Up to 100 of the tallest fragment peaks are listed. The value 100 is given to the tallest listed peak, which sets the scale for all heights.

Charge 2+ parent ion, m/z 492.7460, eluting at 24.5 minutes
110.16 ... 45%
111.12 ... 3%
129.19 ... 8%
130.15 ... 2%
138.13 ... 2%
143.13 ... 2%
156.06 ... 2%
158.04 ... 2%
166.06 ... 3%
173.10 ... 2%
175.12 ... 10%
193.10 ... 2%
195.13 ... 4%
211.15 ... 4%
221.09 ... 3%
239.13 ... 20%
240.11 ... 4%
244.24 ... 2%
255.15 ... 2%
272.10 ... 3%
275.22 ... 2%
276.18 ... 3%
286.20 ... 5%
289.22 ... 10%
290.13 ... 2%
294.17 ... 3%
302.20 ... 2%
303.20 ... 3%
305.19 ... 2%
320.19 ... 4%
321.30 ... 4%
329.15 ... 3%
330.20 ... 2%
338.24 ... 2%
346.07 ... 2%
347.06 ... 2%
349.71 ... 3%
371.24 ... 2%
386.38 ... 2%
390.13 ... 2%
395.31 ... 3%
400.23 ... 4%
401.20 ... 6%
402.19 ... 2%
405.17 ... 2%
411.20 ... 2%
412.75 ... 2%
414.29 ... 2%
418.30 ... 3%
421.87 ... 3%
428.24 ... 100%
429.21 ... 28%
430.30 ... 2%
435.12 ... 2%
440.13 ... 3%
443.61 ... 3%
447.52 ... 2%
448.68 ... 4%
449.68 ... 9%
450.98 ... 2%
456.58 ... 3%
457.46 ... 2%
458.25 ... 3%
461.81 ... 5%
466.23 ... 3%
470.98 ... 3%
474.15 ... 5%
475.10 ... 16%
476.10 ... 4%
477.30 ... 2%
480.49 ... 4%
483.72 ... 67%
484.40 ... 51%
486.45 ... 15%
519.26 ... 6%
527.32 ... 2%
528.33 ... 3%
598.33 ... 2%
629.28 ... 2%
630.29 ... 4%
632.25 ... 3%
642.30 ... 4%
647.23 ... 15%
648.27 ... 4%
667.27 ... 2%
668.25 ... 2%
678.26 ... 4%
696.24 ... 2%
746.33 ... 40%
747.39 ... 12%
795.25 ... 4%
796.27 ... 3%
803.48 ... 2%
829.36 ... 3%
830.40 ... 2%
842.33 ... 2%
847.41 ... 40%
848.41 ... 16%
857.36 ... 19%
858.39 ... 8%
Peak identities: y1 +R 175.12, y2 +N 289.22, y3 +E 418.30, y4 +T 519.26, y5 +Q 647.23, y6 +V 746.33, y7 +T 847.41, b2 +HT 239.13, b3 +V 338.24, b4 +Q 466.23, y2-NH3 272.10, y3-H2O 400.23, y3-NH3 401.20, y5-NH3 630.29, b2-H2O 221.09, b3-H2O 320.19, b6-H2O 678.26, a2 211.15, precursor-H2O++ 483.72, y3-NH3 iso1 402.19, y5 iso1 648.27, y6 iso1 747.39, y7 iso1 848.41
What it could be:
1. HTVQTENR (99%)
Modifications: none | Chemical formula: C39H65N15O15 | Precursor error: -1.0 ppm | Share of listed intensity explained: 37% | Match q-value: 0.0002 | Protein: DnaJ homolog subfamily B member 9 (Dnajb9, Q9QYI6) | Organism: Mus musculus | Order taken from the database: none

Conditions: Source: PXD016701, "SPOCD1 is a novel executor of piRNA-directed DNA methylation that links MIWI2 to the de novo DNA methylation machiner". Origin (species): Mus musculus. Experimental condition: material: foetal testis; time: embryonic day 16.5; genotype: wild type; treatment: benzonase; extract: anti-HA immunoprecipitation. Protease used: trypsin. These are HCD spectra acquired on Orbitrap Fusion Lumos. MS2 resolution: low (0.5 m/z tolerance).